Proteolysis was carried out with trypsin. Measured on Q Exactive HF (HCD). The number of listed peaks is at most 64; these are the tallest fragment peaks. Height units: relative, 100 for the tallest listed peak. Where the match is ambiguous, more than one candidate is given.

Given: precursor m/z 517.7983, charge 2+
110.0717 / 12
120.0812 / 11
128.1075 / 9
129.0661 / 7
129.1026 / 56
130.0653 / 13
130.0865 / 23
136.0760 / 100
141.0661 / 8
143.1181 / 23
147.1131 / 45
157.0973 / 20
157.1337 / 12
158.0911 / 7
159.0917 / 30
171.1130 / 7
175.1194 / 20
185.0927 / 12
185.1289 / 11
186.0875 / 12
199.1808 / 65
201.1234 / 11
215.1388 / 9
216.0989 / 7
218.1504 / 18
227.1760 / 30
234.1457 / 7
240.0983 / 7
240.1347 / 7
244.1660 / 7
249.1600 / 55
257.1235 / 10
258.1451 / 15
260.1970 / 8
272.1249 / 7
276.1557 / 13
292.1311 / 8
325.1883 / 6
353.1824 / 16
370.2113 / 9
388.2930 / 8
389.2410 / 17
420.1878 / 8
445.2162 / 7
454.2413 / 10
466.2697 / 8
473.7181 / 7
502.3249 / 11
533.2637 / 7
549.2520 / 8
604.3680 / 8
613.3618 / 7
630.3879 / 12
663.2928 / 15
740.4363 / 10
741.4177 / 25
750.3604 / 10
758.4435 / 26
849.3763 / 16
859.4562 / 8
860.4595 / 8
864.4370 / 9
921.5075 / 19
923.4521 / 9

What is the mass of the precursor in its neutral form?
Multiplying (m/z − 1.00728) by 2 gives a neutral mass of 1033.582 Da.

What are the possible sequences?
LYQQIIEK - very high

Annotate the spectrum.
147.1131 [y1], 276.1557 [y2], 389.2410 [y3], 502.3249 [y4], 630.3879 [y5], 758.4435 [y6], 921.5075 [y7], 129.1026 [y1-H2O], 130.0865 [y1-NH3], 258.1451 [y2-H2O], 613.3618 [y5-NH3], 740.4363 [y6-H2O], 249.1600 [a2], 370.2113 [internal QQI], 420.1878 [internal YQQ], 136.0760 [immonium Y]

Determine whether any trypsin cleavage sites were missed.
No.

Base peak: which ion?
The ion at m/z 136.0760 is immonium Y, corresponding to the immonium ion of tyrosine.

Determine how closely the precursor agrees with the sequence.
Against the calculated m/z of 517.7977, the error is +1.2 ppm.